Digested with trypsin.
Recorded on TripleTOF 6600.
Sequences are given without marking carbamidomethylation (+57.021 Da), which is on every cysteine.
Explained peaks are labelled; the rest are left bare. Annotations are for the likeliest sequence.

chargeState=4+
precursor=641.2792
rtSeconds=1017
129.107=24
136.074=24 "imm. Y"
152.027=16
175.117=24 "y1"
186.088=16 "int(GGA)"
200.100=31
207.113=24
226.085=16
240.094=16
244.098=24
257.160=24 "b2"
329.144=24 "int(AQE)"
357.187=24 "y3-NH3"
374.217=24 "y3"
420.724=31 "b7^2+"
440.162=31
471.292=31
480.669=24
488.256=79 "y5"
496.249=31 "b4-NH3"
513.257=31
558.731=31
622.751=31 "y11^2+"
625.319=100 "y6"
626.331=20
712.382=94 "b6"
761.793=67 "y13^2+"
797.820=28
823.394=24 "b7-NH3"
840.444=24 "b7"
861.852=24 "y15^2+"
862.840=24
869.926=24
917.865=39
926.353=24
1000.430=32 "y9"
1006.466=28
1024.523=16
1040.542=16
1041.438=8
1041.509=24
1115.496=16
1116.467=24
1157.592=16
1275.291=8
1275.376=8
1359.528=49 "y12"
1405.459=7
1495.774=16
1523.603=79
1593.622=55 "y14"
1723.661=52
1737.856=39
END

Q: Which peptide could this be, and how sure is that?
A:
1. KQQQQAQEAYDEDEDMHGGAQR (99%)

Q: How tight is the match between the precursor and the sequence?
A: The theoretical m/z is 641.2782, which gives an error of +1.6 ppm.